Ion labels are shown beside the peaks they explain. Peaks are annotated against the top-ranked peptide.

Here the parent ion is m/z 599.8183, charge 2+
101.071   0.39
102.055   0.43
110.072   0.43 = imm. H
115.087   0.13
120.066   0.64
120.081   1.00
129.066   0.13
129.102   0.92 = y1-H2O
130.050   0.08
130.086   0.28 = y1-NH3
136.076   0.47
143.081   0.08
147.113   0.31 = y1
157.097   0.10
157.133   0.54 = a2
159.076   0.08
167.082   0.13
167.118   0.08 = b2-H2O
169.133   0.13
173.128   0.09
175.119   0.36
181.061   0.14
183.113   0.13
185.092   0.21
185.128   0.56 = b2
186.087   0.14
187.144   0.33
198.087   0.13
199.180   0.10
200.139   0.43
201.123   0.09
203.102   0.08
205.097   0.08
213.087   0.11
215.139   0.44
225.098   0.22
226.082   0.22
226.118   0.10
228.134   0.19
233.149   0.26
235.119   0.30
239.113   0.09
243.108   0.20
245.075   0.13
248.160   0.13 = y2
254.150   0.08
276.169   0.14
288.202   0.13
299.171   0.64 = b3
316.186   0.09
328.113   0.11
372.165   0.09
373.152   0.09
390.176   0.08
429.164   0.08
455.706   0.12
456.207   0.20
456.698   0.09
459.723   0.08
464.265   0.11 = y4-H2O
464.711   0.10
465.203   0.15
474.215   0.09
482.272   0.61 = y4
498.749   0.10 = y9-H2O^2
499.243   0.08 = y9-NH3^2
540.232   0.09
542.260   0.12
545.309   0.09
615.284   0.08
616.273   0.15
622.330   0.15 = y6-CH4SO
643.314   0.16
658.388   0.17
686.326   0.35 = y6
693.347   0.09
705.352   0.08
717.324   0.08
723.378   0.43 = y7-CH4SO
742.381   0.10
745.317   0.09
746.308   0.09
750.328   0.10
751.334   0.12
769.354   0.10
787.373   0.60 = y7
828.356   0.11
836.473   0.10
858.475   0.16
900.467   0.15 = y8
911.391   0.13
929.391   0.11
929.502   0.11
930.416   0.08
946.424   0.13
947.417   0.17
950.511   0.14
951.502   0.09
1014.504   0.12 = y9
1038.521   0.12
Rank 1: LANLTGM[Oxidation]PHTK
Assignment confidence: firm
Mods: oxidation on M7
Theoretical neutral mass: 1197.6176 Da
Share of listed intensity explained: 33%
Cleavages seen: 7 of 10
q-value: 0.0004
Protein's organism: Drosophila melanogaster
Observed mass: 1197.622 Da

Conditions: Material from Drosophila melanogaster was analysed. Proteolysis: trypsin. Fragmentation: HCD; instrument: Q Exactive.